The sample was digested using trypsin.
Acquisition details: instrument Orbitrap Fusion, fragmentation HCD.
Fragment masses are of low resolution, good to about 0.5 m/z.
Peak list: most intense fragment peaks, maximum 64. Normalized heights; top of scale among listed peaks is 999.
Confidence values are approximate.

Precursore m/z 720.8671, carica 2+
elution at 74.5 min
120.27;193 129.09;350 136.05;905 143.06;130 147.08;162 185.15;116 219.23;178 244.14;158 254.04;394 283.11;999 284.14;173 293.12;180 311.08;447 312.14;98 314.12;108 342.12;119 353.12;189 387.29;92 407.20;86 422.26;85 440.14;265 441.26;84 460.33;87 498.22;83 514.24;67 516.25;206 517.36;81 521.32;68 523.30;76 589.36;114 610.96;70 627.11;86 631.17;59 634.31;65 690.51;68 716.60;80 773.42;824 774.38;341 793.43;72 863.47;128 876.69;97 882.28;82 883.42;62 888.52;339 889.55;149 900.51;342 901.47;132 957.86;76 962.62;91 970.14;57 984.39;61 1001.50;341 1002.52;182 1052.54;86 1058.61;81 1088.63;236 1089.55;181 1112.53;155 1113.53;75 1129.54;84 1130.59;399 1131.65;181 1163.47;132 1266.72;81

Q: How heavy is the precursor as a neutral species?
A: Using (m/z − 1.00728) × 2, the mass is 1439.720 Da.

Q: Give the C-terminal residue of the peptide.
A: Lysine (K)

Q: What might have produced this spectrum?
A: FYELDPSESLLK (0.99)

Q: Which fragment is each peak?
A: 147.08 is y1 | 460.33 is y4 | 589.36 is y5 | 773.42 is y7 | 387.29 is y7++ | 888.52 is y8 | 1001.50 is y9 | 1130.59 is y10 | 311.08 is b2 | 440.14 is b3 | 129.09 is y1-H2O | 984.39 is y9-NH3 | 1112.53 is y10-H2O | 293.12 is b2-H2O | 422.26 is b3-H2O | 1163.47 is b10-H2O | 283.11 is a2 | 136.05 is imm. Y | 441.26 is b3 iso1 | 774.38 is y7 iso1 | 889.55 is y8 iso1 | 1002.52 is y9 iso1 | 1131.65 is y10 iso1

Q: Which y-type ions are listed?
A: y1, y4, y5, y7, y8, y9 and y10.

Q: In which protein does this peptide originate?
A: Box C/D snoRNA protein 1 (znhit6.S, A0A8J0V263), residues 227 to 238 (not unique: other genes encoding it, 1).

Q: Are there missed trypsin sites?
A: No site was missed.

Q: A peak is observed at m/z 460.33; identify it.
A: At m/z 460.33: y4, corresponding to the last 4 residues (SLLK), charge 1+.